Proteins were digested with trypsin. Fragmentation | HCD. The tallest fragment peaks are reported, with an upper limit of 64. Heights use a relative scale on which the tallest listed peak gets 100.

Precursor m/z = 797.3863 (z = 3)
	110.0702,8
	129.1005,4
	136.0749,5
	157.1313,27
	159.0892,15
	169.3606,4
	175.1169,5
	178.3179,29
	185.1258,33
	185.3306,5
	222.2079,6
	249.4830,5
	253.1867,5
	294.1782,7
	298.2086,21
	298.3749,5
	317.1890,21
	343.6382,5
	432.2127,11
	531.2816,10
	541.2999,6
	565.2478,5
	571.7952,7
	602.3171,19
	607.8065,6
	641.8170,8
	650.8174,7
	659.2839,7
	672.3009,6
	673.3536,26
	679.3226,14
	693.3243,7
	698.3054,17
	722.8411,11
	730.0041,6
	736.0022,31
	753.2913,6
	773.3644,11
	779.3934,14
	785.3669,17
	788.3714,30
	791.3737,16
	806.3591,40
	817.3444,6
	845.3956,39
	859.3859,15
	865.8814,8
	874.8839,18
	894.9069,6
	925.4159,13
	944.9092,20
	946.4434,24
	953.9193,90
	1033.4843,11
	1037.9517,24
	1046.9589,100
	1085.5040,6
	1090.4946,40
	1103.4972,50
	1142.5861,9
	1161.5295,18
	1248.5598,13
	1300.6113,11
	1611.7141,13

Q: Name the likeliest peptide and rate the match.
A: ALLWGTHPEHSAGSTGDAAVDAAR
Probability correct: 0.99
Other candidates: none in contention

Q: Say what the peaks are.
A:
ion	m/z
y21++	1046.9589
y20++	953.9193
y22++	1103.4972
y17++	806.3591
y12+	1090.4946
y9+	845.3956
b2+	185.1258
y22+++	736.0022
y8+	788.3714
a2+	157.1313
y7+	673.3536
y10+	946.4434
y21-H2O++	1037.9517
b3+	298.2086
y3+	317.1890
y20-H2O++	944.9092
y6+	602.3171
y13+	1161.5295
y18++	874.8839
y21+++	698.3054
parent-H2O+++	791.3737
b17++	859.3859
immonium W	159.0892
b13++	679.3226
y14+	1248.5598
y19++	925.4159
y17+	1611.7141
b14++	722.8411
b12+	1300.6113
b15++	773.3644
y11+	1033.4843
y4+	432.2127
y5+	531.2816
b12-H2O++	641.8170
y18-H2O++	865.8814
immonium H	110.0702
b12++	650.8174
y15++	693.3243
b18++	894.9069
b5+	541.2999
y1+	175.1169